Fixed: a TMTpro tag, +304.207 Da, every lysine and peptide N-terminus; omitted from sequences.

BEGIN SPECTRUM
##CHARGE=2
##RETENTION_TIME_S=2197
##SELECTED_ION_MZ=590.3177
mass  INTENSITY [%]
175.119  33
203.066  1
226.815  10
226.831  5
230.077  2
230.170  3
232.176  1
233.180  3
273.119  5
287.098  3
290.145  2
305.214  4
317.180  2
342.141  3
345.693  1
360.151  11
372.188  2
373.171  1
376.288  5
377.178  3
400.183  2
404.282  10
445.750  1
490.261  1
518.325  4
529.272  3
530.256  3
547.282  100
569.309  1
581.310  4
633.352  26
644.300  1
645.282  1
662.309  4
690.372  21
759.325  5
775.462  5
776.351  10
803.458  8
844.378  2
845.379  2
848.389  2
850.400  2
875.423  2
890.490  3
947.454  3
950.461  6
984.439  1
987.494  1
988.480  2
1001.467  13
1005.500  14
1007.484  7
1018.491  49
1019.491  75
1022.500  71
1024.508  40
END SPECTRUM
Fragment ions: y1 = 175.12, y2 = 290.15, y3 = 377.18, y4 = 490.26, y5 = 547.28, y6 = 662.31, y7 = 776.35, b1 = 404.28, b2 = 518.33, b3 = 633.35, b4 = 690.37, b5 = 803.46, b6 = 890.49, y2-NH3 = 273.12, y3-NH3 = 360.15, y5-H2O = 529.27, y5-NH3 = 530.26, y6-H2O = 644.30, y6-NH3 = 645.28, y7-NH3 = 759.33, b7-NH3 = 988.48, a1 = 376.29, a5 = 775.46, precursor-H2O++ = 581.31, SD internal = 203.07, ND internal = 230.08, NDG internal = 287.10, DGIS internal = 373.17, NDGI internal = 400.18, tag ion = 305.21
Potential peptides:
#1 VNDGISDR, probability 99%
Theoretical neutral mass: 1178.6216 Da
Share of listed intensity explained: 47%
Backbone bonds with an ion: 7 of 7
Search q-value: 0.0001
Neutral mass: 1178.621 Da
Stretches of unproven order: none

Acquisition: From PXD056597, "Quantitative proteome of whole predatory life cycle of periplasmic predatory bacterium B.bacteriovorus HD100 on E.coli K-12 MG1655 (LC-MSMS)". The sample derives from Bdellovibrio bacteriovorus HD100. The sample: strain: HD100 and K-12 MG1655; material: cell pellet; genotype: wild type; medium: Ca/HEPES buffer. Proteins were cut into peptides with trypsin. Source instrument: Orbitrap Fusion Lumos.